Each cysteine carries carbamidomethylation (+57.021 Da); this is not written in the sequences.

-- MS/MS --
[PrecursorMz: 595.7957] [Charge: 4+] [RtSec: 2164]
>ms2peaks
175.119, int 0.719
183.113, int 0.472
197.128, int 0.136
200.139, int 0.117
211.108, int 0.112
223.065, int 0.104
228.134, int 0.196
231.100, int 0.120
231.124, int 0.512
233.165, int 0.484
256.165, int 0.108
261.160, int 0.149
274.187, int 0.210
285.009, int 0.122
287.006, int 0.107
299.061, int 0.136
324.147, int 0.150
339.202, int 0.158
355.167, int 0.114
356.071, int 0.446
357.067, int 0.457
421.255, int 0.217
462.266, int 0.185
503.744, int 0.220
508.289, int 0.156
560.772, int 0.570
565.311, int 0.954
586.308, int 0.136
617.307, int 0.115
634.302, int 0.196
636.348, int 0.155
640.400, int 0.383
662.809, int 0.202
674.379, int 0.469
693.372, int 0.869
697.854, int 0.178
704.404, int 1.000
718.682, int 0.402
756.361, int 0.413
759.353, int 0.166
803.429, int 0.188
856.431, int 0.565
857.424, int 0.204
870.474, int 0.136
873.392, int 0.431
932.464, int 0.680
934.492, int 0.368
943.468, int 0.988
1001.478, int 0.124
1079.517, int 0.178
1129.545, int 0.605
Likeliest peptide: LNMNLREDKHWSYGAGSFVR
Match confidence: 99%
Also possible: none found
Calculated mass: 2379.1542 Da | Cleavages seen: 14 of 19 | From protein: M16 family peptidase (CCNA_02661, A0A0H3CB39) | Protein's organism: Caulobacter vibrioides | Observed mass: 2379.154 Da | Order taken from the database: M3-L5, R6-D8, K9-H10
Peaks accounted for: y1 at 175.119; a2 at 200.139; b2-NH3 at 211.108; b2 at 228.134; y2 at 274.187; internal HW at 324.147; y3 at 421.255; y4 at 508.289; y5 at 565.311; b5 at 586.308; b10-H2O²⁺ at 617.307; y6 at 636.348; y7 at 693.372; y12²⁺ at 697.854; y19³⁺ at 756.361; y8 at 856.431; y9 at 943.468; y10 at 1129.545

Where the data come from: This sample is of Caulobacter vibrioides origin. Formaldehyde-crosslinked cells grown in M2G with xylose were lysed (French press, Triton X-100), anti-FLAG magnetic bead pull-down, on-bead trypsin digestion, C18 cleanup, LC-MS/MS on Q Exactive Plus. Sample details: strain: NA1000 derivative; material: cells; extract: anti-FLAG co-immunoprecipitation after formaldehyde crosslinking. The proteins were cleaved with trypsin. Recorded with HCD fragmentation (instrument: Q Exactive Plus).